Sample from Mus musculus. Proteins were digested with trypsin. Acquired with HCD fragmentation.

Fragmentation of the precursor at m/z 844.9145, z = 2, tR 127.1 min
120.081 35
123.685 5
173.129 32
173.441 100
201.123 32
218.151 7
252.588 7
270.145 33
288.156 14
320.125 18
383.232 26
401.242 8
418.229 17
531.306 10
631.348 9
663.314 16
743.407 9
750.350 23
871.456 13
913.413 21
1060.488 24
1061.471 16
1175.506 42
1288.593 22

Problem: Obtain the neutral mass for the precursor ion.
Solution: Subtract 1.00728 from the m/z and multiply the result by 2: 1687.814 Da.

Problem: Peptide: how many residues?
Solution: Residue count: 15.

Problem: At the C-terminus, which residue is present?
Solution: Lysine (K)

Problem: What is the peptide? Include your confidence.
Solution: SISLIDFYSGEC[Carbamidomethyl]VAK, very high, 99%

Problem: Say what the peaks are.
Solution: 120.081 = imm(F), 173.129 = a2, 201.123 = b2, 218.151 = y2, 270.145 = b3-H2O, 288.156 = b3, 383.232 = b4-H2O, 401.242 = b4, 663.314 = y6, 750.350 = y7, 913.413 = y8, 1060.488 = y9, 1175.506 = y10, 1288.593 = y11

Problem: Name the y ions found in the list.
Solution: y2, y6, y7, y8, y9, y10 and y11.